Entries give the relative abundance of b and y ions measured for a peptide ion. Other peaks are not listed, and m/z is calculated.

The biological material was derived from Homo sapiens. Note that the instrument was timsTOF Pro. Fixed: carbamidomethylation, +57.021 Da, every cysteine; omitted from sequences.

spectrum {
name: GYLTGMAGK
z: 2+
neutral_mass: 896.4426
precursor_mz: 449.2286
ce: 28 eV
m/z	norm. int. [%]	Annotation
204.134	35	y(2)
221.092	34	b(2)
275.171	73	y(3)
406.212	37	y(4)
463.233	100	y(5)
564.281	72	y(6)
677.365	53	y(7)
751.344	34	b(8)
}

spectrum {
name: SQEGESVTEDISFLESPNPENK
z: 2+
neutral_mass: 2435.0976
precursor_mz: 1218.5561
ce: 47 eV
m/z	norm. int. [%]	Annotation
261.156	58	y(2)
402.162	60	b(4)
487.251	79	y(4)
531.205	74	b(5)
601.294	7	y(5)
618.237	55	b(6)
698.347	86	y(6)
717.305	34	b(7)
785.379	73	y(7)
914.421	71	y(8)
947.395	66	b(9)
1027.505	35	y(9)
1062.422	100	b(10)
1174.574	38	y(10)
1175.506	56	b(11)
1261.606	63	y(11)
1262.538	70	b(12)
1409.607	52	b(13)
1489.717	42	y(13)
}

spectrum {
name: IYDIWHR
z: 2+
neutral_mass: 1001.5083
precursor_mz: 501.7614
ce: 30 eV
m/z	norm. int. [%]	Annotation
277.155	62	b(2)
312.178	86	y(2)
505.266	48	b(4)
691.345	60	b(5)
726.368	31	y(5)
889.432	100	y(6)
}

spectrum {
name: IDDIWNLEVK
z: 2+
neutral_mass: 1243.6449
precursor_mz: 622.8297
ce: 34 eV
m/z	norm. int. [%]	Annotation
229.118	44	b(2)
246.181	43	y(2)
344.145	57	b(3)
602.351	51	y(5)
643.309	57	b(5)
757.352	23	b(6)
788.430	100	y(6)
901.514	35	y(7)
1016.541	41	y(8)
1131.568	27	y(9)
}

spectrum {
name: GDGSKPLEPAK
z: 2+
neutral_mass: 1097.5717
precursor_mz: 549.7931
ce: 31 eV
m/z	norm. int. [%]	Annotation
557.329	29	y(5)
654.382	100	y(6)
782.477	68	y(7)
784.384	81	b(8)
952.473	83	b(10)
}

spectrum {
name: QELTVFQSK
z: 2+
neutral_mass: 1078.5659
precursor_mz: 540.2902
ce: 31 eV
m/z	norm. int. [%]	Annotation
362.203	67	y(3)
371.193	35	b(3)
509.272	74	y(4)
608.340	50	y(5)
709.388	100	y(6)
822.472	74	y(7)
933.468	32	b(8)
951.515	67	y(8)
}